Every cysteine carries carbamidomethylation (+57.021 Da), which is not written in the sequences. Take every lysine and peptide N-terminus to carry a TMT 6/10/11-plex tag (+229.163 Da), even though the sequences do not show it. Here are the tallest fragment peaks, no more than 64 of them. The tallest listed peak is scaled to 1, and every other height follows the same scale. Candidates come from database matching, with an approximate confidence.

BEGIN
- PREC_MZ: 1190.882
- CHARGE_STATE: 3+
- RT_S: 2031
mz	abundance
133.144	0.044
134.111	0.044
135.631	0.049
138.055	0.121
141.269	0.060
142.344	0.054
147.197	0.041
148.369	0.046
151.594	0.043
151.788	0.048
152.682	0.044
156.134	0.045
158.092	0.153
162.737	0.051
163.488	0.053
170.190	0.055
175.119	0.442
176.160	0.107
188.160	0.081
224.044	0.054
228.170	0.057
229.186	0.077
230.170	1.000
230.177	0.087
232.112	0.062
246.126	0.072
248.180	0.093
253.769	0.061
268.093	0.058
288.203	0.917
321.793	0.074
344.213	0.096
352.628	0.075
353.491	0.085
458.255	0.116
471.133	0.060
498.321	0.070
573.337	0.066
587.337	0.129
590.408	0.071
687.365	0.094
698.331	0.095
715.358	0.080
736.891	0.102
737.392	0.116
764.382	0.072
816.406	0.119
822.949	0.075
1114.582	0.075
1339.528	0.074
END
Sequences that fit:
1. NNQETKPSDDENSDNSSECVVCLSDLR [probable, 90%]
Chemical formula: C136[13C]8H234N40[15N]2O59S2
Monoisotopic mass: 3569.6252 Da
Share of listed intensity explained: 59%
Bonds covered: 8 of 26
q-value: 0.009
Source protein: E3 ubiquitin-protein ligase MGRN1 (Mgrn1, Q5XIQ4)
Residues: 261-287
Organism: Rattus norvegicus
Observed mass: 3569.624 Da
Order not fixed by the main ion series: Q3-E4, P7-D9, D10-D25
Peak assignments: 158.092 is y1-NH3, 175.119 is y1, 230.170 is cleaved tag, 288.203 is y2, 344.213 is b1, 458.255 is b2, 587.337 is b6 2+, 687.365 is a4, 698.331 is b4-NH3, 715.358 is b4, 736.891 is b9 2+, 737.392 is b9 2+ M+1, 816.406 is b5

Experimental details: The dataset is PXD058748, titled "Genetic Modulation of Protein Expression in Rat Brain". Derived from Rattus norvegicus. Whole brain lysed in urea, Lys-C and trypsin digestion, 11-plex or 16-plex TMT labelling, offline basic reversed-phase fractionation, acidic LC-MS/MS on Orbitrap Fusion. Recorded for this sample: material: whole brain. The peptides result from digestion with trypsin. Recorded with HCD fragmentation (instrument: Orbitrap Fusion).